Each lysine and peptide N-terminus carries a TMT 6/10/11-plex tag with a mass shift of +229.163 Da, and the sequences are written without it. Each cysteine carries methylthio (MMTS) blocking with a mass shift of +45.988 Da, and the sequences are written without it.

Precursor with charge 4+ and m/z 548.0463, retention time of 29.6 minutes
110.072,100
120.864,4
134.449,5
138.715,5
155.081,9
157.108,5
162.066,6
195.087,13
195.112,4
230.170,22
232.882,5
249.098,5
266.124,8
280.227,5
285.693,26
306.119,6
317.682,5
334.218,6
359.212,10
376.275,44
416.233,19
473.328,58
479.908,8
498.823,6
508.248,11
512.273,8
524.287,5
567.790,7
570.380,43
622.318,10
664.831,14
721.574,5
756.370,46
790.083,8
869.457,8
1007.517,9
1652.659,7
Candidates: {"EGPQDLHQHGHGPPPK": "99%"}
Modifications: only the fixed ones; Molecular formula: C91[13C]8H151N27[15N]2O27; Calculated mass: 2188.1543 Da; Error: +0.8 ppm; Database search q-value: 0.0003; From protein: Histidine-rich glycoprotein (HRG, G1U754); Location: 468-483; Species: Oryctolagus cuniculus; Order not fixed by the main ion series: P3-D5, H7-Q8, H9-G10, H11-G12
Fragment matches: 110.07 immonium H; 473.33 y2; 756.37 b5; 376.28 y1; 570.38 y3; 285.69 y3++; 230.17 intact tag; 416.23 b2; 664.83 b10++; 195.09 HG internal; 508.25 b12+++; 359.21 b1; 155.08 GP internal; 266.12 HQ internal; 869.46 b6; 567.79 b8++; 334.22 y4++; 195.11 PP internal

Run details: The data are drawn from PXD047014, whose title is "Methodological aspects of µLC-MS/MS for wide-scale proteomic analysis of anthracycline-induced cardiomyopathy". The sample was prepared from Oryctolagus cuniculus. Conditions of this sample: strain: New Zealand White; material: left ventricular myocardium; tmt channels: daunorubicin-treated and saline control, 3 animals each. Digestion: trypsin. Fragmentation by HCD; spectra measured on Q Exactive.